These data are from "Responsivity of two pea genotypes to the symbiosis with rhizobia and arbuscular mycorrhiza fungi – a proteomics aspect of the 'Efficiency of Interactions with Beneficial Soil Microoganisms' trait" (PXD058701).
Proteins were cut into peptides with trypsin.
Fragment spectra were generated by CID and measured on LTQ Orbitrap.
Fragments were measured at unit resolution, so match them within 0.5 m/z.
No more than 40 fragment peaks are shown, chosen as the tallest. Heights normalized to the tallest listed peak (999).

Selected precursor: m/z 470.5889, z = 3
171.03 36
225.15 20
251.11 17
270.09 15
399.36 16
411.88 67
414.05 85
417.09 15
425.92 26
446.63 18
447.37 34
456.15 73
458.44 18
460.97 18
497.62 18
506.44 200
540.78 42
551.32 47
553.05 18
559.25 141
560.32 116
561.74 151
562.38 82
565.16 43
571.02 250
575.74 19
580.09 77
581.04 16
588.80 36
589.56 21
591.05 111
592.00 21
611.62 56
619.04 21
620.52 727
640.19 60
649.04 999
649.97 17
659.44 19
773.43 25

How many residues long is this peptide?
Peptide length = 12 residues.

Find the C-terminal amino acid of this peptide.
K = lysine.

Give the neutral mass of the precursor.
1408.745 Da = 3 × (m/z − 1.00728).

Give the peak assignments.
773.43 is y6, 506.44 is y8²⁺ +TH, 571.02 is y9²⁺ +E, 620.52 is y10²⁺ +V, 414.05 is y10³⁺, 649.04 is y11²⁺ +G, 171.03 is b2 +LG, 425.92 is b8²⁺, 561.74 is y9-H2O²⁺

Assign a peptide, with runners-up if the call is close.
1. LGVETHNVINWK (prob. 99%)